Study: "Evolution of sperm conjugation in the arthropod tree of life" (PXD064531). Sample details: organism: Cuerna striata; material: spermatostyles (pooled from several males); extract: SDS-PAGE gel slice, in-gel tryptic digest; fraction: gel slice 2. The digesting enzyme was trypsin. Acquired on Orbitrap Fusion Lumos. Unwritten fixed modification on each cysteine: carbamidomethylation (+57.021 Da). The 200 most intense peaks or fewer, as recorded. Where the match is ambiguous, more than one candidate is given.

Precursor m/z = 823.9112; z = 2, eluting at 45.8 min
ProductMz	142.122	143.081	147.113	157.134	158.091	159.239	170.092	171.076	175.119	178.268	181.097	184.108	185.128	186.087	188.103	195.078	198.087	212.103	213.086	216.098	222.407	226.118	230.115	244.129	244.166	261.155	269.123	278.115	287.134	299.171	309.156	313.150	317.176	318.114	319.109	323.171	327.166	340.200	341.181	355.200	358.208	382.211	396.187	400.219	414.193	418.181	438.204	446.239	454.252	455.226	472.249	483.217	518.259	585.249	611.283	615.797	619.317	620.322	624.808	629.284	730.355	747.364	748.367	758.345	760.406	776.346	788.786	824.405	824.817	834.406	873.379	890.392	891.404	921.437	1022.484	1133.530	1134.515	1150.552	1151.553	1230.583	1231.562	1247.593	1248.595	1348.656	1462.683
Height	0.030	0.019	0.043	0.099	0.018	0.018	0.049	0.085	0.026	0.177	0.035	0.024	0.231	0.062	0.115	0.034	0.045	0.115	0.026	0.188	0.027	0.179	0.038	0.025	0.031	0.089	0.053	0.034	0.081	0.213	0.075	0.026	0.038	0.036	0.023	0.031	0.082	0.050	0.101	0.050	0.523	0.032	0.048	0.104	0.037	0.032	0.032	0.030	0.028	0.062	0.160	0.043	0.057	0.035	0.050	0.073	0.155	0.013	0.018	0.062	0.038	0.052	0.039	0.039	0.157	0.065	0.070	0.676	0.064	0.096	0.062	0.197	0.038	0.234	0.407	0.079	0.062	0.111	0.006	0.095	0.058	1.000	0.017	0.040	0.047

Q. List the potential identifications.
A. IANTPQTSSQFNPNK, probability 0.99

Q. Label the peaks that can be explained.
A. y1 147.113, y2 261.155, y3 358.208, y4 472.249, y5 619.317, y6 747.364, y7 834.406, y8 921.437, y9 1022.484, y10 1150.552, y11 1247.593, y12 1348.656, y13 1462.683, b2 185.128, b3 299.171, b4 400.219, y2-NH3 244.129, y3-NH3 341.181, y4-NH3 455.226, y6-NH3 730.355, y10-NH3 1133.530, y11-NH3 1230.583, y11-NH3 2+ 615.797, b4-H2O 382.211, a2 157.134, internal AN-CO 158.091, internal NP-CO 184.108, internal AN 186.087, internal NT-CO 188.103, internal NT-H2O 198.087, internal NP 212.103, internal NT 216.098, internal PQ 226.118, internal ANT-H2O 269.123, internal ANT 287.134, internal TPQ-H2O 309.156, internal NTP 313.150, internal TPQ 327.166, internal PQTS 414.193, internal PQTSSQ 629.284, y5 13C 620.322, y6 13C 748.367, y10 13C 1151.553, y11 13C 1248.595

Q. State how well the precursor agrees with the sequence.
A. Calculation gives m/z 823.9103, hence an error of +1.1 ppm.

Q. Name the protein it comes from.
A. Uncharacterized protein (g.25503, A0A1B6G2E4, Cuerna arida), residues 127 to 141; it is shared, with other genes numbering 1.